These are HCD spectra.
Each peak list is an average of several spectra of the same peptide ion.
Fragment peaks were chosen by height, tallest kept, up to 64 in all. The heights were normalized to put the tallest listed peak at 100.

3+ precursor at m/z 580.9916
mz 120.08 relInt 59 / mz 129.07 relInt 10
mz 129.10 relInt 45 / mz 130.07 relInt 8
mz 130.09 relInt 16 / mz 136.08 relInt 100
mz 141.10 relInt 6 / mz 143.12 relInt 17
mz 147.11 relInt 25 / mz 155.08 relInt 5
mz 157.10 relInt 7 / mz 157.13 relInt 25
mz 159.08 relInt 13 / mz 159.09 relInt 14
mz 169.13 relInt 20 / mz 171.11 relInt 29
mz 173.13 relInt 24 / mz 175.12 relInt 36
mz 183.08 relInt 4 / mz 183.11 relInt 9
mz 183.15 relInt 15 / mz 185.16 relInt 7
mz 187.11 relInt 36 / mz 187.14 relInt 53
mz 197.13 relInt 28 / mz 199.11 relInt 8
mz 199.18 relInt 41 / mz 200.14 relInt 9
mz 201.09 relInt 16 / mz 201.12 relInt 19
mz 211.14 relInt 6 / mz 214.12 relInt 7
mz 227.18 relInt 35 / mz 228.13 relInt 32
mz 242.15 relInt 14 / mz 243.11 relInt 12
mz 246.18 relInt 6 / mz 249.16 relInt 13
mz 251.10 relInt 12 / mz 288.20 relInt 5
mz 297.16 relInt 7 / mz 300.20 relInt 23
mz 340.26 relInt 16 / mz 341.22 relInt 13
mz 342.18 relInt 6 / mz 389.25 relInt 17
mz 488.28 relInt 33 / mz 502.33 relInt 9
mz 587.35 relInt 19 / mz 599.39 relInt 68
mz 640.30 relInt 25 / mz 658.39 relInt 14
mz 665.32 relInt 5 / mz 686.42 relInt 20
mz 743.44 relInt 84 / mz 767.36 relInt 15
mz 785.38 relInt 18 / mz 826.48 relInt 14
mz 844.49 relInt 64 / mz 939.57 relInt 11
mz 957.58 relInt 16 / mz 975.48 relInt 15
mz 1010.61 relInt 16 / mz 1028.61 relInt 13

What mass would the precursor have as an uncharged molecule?
1739.953 Da, the result of (m/z minus 1.00728) times 3.

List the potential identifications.
AGVNGGSGIALTGSPITLR (confidence 0.99)

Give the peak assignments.
y1 (175.12), y2 (288.20), y3 (389.25), y4 (502.33), y5 (599.39), y5++ (300.20), y6 (686.42), y7 (743.44), y8 (844.49), y9 (957.58), y10 (1028.61), b2 (129.07), b3 (228.13), b4 (342.18), y8-H2O (826.48), y9-H2O (939.57), y10-H2O (1010.61), b10-NH3 (767.36), a3 (200.14), int. GIA (242.15)